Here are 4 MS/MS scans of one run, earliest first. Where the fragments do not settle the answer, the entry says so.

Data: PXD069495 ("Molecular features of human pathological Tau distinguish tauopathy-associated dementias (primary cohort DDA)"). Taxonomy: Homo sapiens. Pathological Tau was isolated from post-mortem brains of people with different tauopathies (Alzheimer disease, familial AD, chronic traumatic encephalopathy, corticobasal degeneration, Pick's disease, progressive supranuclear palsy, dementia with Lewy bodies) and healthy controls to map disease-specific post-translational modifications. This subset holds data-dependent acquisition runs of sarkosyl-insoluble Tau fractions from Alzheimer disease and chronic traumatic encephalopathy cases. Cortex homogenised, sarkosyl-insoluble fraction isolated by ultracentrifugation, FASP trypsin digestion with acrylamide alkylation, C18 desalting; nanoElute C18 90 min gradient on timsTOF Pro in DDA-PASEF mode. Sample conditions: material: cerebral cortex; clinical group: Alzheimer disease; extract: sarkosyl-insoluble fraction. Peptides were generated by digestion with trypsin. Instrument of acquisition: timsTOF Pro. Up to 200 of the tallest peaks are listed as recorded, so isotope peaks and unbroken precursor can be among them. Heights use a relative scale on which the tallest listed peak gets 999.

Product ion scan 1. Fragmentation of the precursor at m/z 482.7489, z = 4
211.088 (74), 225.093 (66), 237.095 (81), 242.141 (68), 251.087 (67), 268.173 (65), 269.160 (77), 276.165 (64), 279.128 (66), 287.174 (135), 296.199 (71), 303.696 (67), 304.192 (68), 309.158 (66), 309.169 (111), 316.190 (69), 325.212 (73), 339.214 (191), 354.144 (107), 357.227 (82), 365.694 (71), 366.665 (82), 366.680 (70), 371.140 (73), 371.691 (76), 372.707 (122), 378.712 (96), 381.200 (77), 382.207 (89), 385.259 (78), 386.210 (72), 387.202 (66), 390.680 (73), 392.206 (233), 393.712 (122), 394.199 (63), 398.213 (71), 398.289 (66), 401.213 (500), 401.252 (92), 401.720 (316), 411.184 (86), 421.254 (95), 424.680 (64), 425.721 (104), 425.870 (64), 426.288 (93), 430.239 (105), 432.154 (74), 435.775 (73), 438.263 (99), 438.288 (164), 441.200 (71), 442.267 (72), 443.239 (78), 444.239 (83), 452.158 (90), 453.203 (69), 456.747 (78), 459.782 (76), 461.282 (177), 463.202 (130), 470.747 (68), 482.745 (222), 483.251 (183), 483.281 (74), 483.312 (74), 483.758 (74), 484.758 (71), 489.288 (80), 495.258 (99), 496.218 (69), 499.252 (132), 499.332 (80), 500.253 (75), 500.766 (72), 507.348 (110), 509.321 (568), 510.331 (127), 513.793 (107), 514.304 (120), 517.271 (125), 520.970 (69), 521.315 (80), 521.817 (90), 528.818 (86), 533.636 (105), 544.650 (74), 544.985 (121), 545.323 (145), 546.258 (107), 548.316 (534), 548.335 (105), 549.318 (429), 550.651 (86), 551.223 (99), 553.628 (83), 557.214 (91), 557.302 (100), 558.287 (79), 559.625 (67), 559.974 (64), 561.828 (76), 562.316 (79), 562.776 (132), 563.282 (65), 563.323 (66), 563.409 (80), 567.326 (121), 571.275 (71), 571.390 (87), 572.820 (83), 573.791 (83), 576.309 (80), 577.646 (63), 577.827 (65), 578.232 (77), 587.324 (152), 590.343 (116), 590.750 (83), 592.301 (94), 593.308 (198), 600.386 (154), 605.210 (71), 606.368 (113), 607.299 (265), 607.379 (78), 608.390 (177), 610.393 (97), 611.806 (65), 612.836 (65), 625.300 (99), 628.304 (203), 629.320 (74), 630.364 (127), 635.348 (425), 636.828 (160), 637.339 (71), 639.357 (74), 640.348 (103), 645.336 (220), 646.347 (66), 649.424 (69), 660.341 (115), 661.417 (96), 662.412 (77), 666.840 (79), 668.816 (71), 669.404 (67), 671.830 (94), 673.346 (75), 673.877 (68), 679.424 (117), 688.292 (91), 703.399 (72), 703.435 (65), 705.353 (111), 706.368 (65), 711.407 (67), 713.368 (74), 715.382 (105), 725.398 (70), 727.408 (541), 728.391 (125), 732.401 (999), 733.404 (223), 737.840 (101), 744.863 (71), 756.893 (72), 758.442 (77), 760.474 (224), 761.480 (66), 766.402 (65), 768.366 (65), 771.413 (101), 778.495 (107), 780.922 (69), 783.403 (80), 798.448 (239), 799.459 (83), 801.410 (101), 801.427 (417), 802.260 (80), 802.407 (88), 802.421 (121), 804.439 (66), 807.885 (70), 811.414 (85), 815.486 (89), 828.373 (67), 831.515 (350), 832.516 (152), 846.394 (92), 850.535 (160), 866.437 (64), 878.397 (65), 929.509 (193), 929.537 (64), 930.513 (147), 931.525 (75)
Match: unassigned

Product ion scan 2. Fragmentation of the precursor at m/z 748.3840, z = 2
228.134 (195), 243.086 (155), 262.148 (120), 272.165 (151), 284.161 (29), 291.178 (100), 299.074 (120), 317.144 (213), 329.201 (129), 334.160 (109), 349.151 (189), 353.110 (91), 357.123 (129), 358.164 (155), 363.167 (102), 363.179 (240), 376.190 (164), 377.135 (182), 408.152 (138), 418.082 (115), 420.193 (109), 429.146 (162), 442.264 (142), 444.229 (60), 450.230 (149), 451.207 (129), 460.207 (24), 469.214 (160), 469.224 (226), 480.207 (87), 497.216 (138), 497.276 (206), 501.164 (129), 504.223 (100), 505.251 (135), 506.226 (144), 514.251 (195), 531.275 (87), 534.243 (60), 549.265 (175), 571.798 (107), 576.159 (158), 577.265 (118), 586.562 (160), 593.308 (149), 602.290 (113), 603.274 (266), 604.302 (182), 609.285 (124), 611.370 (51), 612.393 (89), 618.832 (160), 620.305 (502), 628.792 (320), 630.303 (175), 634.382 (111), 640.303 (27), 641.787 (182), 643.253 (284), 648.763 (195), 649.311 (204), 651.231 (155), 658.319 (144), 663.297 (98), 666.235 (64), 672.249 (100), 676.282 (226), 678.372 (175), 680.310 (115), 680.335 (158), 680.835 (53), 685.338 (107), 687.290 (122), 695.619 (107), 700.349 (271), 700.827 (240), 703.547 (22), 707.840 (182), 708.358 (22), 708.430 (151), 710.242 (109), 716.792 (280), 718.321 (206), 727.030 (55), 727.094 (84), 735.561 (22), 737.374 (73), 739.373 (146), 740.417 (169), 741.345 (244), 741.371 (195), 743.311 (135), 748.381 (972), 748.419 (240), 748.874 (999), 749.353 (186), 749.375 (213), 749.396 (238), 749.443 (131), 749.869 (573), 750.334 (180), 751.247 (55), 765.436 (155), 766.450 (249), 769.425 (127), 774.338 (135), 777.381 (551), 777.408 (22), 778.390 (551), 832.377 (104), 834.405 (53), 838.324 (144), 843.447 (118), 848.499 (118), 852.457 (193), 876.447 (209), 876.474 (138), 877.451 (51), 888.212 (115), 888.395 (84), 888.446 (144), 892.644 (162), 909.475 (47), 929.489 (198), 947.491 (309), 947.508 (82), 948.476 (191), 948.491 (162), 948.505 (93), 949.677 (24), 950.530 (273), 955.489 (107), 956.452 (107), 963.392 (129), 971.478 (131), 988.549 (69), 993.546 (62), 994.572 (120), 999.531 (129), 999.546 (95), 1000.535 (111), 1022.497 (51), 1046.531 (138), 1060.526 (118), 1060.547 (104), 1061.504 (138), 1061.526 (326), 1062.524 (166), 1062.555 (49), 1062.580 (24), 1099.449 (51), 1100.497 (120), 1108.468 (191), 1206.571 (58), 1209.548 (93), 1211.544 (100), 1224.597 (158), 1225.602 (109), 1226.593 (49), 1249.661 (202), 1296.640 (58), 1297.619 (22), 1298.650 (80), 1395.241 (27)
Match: VTAYNAVNNSTVSR
P(correct): 0.85
Calculated monoisotopic mass: 1494.7427 Da
Precursor mass error: +7.2 ppm
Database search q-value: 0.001
Peptide ends: one end was not made by the enzyme
Fragment matches: 262.148 y2+; 272.165 b3+; 531.275 y10++; 549.265 b5+; 602.290 b6-H2O+; 603.274 b6-NH3+; 620.305 b6+; 739.373 precursor-H2O++; 748.381 precursor++; 777.381 y7+; 778.390 y7+ iso1; 876.447 y8+; 877.451 y8+ iso1; 929.489 y9-H2O+; 947.491 y9+; 948.491 y9+ iso1; 1061.526 y10+; 1062.524 y10+ iso1; 1206.571 y11-H2O+; 1224.597 y11+; 1225.602 y11+ iso1

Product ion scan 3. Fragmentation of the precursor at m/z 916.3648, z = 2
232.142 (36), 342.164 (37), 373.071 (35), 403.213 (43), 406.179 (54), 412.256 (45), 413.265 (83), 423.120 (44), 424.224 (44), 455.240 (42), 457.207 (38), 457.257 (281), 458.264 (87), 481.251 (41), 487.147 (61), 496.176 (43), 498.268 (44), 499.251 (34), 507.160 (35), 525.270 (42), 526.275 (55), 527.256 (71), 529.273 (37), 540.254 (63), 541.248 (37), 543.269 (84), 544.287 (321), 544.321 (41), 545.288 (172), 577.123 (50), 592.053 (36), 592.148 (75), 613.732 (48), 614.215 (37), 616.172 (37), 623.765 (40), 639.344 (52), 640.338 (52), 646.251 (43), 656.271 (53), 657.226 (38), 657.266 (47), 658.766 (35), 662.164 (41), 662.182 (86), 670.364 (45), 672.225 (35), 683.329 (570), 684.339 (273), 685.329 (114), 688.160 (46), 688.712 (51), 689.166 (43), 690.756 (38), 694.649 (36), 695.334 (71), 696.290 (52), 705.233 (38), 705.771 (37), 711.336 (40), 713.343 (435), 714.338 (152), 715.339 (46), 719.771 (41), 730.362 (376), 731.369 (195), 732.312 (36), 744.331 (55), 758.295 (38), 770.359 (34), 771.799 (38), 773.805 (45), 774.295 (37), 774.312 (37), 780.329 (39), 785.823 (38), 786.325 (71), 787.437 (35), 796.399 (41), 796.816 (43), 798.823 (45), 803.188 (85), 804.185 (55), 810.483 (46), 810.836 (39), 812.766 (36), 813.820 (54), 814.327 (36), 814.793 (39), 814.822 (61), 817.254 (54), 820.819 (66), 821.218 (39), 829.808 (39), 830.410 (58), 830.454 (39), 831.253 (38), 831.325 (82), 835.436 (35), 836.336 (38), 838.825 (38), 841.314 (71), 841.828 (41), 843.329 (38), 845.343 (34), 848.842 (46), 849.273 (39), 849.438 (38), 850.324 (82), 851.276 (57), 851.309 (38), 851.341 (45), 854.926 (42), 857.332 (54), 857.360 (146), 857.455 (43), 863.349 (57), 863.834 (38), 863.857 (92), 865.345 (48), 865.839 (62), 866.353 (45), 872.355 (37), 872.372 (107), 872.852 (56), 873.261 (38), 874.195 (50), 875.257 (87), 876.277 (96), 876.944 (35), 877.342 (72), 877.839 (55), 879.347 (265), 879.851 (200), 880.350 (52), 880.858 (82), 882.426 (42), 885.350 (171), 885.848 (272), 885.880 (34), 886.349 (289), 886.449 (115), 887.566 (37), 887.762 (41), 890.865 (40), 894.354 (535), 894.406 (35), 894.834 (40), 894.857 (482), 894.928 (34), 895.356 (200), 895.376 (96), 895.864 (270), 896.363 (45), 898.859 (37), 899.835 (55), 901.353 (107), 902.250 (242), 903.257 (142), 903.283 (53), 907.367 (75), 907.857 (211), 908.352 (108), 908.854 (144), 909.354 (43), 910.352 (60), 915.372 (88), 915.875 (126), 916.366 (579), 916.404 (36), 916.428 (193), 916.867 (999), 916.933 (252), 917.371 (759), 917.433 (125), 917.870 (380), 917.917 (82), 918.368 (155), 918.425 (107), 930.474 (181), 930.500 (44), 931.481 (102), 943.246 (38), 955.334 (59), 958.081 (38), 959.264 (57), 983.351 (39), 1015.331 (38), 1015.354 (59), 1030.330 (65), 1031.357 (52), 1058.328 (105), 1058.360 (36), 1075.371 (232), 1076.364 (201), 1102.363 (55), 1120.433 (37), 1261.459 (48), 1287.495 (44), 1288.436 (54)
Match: NQYDNDVTVWSPQGR plus an iron(III) ion in place of three protons (+52.911 Da), site not determined
P(correct): 0.90
Fragment matches: 232.142 y2+; 406.179 b3+; 457.257 y4+; 458.264 y4+ iso1; 526.275 y5-H2O+; 527.256 y5-NH3+; 544.287 y5+; 545.288 y5+ iso1; 688.160 b5+; 713.343 y6-NH3+; 730.362 y6+; 731.369 y6+ iso1; 786.325 y13-H2O++; 803.188 b6+; 804.185 b6+ iso1; 850.324 y14-H2O++; 902.250 b7+; 903.257 b7+ iso1; 907.367 precursor-H2O++; 907.857 precursor-NH3++; 908.352 precursor-NH3++ iso1; 908.854 precursor-NH3++ iso2; 909.354 precursor-NH3++ iso3; 916.366 precursor++; 916.867 precursor++ iso1; 917.371 precursor++ iso2; 917.870 precursor++ iso3; 930.474 y8+; 931.481 y8+ iso1; 1102.363 b9+; 1288.436 b10+

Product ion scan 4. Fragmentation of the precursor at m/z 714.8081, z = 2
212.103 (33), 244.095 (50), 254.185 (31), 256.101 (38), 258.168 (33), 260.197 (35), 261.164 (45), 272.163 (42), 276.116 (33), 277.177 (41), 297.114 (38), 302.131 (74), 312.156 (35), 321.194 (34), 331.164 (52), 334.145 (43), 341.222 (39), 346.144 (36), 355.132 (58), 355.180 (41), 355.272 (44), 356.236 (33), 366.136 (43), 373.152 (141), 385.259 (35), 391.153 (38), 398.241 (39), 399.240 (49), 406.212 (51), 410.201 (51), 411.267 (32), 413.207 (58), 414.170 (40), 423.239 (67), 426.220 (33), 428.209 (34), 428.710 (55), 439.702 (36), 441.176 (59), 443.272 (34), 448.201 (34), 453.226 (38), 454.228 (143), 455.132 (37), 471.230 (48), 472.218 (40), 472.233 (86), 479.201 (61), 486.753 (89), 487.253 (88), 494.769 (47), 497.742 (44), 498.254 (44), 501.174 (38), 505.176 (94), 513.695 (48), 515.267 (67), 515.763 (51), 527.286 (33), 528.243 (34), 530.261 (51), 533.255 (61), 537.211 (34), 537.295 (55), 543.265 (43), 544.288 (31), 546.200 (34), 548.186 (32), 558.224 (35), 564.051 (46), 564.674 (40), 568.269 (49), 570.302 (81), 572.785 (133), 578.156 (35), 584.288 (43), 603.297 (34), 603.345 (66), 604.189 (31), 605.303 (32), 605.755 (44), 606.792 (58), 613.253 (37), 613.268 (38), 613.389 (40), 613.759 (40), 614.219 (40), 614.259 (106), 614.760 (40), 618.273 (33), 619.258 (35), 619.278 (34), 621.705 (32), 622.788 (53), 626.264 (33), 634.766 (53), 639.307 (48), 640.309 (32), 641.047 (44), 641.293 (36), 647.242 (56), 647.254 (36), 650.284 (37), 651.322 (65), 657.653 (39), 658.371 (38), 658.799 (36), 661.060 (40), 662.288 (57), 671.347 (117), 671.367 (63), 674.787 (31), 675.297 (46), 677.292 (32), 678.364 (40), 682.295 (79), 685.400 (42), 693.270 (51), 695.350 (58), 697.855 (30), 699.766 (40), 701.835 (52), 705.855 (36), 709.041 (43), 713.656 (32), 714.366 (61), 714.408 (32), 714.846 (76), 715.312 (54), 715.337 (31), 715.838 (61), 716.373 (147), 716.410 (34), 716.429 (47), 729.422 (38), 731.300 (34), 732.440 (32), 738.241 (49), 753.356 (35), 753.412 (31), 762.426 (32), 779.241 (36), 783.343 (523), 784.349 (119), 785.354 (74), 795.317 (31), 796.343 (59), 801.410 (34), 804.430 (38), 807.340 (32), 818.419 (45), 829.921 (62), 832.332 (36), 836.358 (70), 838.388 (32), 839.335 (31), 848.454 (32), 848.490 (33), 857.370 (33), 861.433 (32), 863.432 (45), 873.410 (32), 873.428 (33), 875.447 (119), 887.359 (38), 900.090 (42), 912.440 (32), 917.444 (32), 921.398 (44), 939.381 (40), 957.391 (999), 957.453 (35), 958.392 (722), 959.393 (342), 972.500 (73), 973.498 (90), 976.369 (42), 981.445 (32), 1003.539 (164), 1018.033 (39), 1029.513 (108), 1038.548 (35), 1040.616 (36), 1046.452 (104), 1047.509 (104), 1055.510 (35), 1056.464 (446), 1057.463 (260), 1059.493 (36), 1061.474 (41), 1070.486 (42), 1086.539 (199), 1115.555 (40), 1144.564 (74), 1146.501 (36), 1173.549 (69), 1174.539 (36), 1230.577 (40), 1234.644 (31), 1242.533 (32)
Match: DAWVC[Propionamide]TNDMFR
P(correct): 0.99
Calculated monoisotopic mass: 1427.5962 Da
Precursor mass error: +3.8 ppm
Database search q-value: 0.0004
Peptide ends: one end was not made by the enzyme
Fragment matches: 373.152 b3+; 453.226 y3+; 472.218 b4+; 479.201 y7++; 613.253 y9-NH3++; 613.759 y9-NH3++ iso1; 682.295 y5+; 783.343 y6+; 784.349 y6+ iso1; 785.354 y6+ iso2; 939.381 y7-H2O+; 957.391 y7+; 958.392 y7+ iso1; 959.393 y7+ iso2; 976.369 b8+; 1056.464 y8+; 1057.463 y8+ iso1; 1242.533 y9+